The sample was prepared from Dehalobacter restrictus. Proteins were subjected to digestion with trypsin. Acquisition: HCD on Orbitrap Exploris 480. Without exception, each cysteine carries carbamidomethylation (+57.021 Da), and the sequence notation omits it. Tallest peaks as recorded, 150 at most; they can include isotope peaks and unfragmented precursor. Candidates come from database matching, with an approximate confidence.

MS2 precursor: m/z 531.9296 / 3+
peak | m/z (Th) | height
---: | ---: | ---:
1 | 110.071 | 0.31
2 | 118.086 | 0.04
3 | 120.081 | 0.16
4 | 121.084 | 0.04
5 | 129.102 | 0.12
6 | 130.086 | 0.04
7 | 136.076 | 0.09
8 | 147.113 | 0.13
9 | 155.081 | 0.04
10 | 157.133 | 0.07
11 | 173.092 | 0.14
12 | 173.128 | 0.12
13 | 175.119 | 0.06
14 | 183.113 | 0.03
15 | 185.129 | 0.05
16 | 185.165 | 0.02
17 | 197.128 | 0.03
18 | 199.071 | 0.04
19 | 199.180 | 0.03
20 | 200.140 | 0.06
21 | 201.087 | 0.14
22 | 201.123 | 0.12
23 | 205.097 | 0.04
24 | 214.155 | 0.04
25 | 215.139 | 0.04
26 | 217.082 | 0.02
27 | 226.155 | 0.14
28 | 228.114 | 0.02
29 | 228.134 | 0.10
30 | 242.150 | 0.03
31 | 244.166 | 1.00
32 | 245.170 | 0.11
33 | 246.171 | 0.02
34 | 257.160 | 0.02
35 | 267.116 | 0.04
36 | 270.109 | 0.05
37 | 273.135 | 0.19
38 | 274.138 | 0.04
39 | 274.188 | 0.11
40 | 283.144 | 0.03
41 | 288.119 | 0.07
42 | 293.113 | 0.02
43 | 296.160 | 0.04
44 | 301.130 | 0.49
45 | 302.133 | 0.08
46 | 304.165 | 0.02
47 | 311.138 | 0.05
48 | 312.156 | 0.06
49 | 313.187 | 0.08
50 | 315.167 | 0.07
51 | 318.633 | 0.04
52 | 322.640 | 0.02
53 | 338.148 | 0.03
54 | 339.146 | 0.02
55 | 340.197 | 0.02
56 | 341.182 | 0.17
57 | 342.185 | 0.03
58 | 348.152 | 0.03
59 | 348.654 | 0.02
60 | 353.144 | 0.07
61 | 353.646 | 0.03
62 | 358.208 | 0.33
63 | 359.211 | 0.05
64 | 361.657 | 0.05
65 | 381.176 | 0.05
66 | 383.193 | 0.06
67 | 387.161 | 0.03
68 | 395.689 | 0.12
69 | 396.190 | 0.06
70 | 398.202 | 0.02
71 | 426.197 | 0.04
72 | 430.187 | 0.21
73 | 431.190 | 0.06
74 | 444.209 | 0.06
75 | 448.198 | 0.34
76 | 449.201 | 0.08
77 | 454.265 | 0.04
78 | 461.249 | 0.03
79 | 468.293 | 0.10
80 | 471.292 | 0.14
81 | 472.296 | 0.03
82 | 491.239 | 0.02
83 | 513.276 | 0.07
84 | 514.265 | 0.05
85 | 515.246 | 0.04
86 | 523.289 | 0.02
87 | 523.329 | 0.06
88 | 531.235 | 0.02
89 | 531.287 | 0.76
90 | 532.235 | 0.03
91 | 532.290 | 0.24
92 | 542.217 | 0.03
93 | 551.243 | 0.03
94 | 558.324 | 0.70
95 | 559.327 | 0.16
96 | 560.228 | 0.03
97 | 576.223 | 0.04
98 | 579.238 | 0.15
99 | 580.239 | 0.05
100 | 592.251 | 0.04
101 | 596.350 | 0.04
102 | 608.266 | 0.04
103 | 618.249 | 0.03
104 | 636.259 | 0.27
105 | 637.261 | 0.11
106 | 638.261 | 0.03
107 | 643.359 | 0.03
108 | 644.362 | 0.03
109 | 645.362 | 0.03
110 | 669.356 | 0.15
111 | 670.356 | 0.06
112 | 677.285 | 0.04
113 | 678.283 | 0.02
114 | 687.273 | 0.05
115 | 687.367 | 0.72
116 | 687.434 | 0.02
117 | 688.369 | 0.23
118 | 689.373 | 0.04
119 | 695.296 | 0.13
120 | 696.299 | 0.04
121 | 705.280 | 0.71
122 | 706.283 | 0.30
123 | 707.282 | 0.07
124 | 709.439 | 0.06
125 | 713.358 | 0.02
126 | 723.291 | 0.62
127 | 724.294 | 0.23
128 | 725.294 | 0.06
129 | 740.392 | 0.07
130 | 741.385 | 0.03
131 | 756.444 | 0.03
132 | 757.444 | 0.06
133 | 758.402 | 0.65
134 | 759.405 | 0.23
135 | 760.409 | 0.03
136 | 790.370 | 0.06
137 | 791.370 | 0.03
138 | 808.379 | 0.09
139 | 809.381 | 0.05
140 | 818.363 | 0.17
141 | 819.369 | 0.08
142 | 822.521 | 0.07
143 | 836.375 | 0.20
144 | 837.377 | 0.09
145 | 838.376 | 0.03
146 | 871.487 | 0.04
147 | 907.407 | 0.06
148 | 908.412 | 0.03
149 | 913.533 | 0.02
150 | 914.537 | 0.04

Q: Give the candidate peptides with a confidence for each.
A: {"HYFMGSLAESLNPK": "firm, 99%"}

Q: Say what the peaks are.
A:
- 110.071: imm. H
- 120.081: imm. F
- 121.084: imm. F M+1
- 129.102: y1-H2O
- 130.086: y1-NH3
- 136.076: imm. Y
- 147.113: y1
- 157.133: int LA-CO
- 173.092: int AE-CO
- 173.128: int SL-CO
- 183.113: int SL-H2O
- 185.129: int LA
- 199.071: int ES-H2O
- 200.140: int LN-CO
- 201.087: int AE
- 201.123: int SL
- 217.082: int ES
- 226.155: y2-H2O
- 228.134: int LN
- 244.166: y2
- 245.170: y2 M+1
- 246.171: y2 M+2
- 270.109: int AES-H2O
- 273.135: a2
- 274.138: a2 M+1
- 283.144: int YF-CO
- 288.119: int AES
- 301.130: b2
- 302.133: b2 M+1
- 311.138: int YF
- 315.167: int SLN
- 318.633: b5^2+
- 340.197: y3-H2O
- 341.182: y3-NH3
- 342.185: y3-NH3 M+1
- 353.144: b6-H2O^2+
- 353.646: b6-H2O^2+ M+1
- 358.208: y3
- 359.211: y3 M+1
- 430.187: b3-H2O
- 431.190: b3-H2O M+1
- 444.209: int ESLN
- 448.198: b3
- 449.201: b3 M+1
- 454.265: y4-NH3
- 471.292: y4
- 472.296: y4 M+1
- 551.243: a4
- 558.324: y5
- 559.327: y5 M+1
- 579.238: b4
- 580.239: b4 M+1
- 608.266: a5
- 618.249: b5-H2O
- 636.259: b5
- 637.261: b5 M+1
- 638.261: b5 M+2
- 669.356: y6-H2O
- 670.356: y6-H2O M+1
- 687.367: y6
- 688.369: y6 M+1
- 689.373: y6 M+2
- 695.296: a6
- 696.299: a6 M+1
- 705.280: b6-H2O
- 706.283: b6-H2O M+1
- 707.282: b6-H2O M+2
- 723.291: b6
- 724.294: b6 M+1
- 725.294: b6 M+2
- 740.392: y7-H2O
- 758.402: y7
- 759.405: y7 M+1
- 760.409: y7 M+2
- 808.379: a7
- 809.381: a7 M+1
- 818.363: b7-H2O
- 819.369: b7-H2O M+1
- 836.375: b7
- 837.377: b7 M+1
- 838.376: b7 M+2
- 871.487: y8
- 907.407: b8
- 908.412: b8 M+1
Probable co-eluting peptide: QLLLQPPVR (2+, m/z 532.34): y1 175.119, b2 242.150, y2 274.188, y4 468.293, y5 596.350, y6 709.439, y7 822.521